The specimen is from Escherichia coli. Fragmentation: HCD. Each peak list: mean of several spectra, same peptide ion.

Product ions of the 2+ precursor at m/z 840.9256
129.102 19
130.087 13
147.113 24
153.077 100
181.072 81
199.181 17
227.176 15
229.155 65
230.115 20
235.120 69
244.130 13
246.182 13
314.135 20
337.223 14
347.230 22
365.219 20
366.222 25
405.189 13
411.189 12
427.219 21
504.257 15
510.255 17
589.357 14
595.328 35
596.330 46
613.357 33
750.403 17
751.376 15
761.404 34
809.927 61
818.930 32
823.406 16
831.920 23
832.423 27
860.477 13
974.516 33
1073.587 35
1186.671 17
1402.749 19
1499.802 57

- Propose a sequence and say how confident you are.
  HPSE[+43.9898]IVNVGDEITVK
Certainty: 99%

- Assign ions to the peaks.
  m/z 147.11: y1
m/z 246.18: y2
m/z 347.23: y3
m/z 589.36: y5
m/z 761.40: y7
m/z 860.48: y8
m/z 974.52: y9
m/z 1073.59: y10
m/z 1186.67: y11
m/z 235.12: b2
m/z 129.10: y1-H2O
m/z 130.09: y1-NH3
m/z 229.16: y2-NH3
m/z 831.92: precursor-H2O++
m/z 832.42: precursor-H2O++ 13C

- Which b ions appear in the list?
  b2.

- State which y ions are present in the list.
  y1, y2, y3, y5, y7, y8, y9, y10 and y11.

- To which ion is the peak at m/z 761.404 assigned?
  At m/z 761.404 the ion is y7, which denotes the last 7 residues (GDEITVK), charge 1+.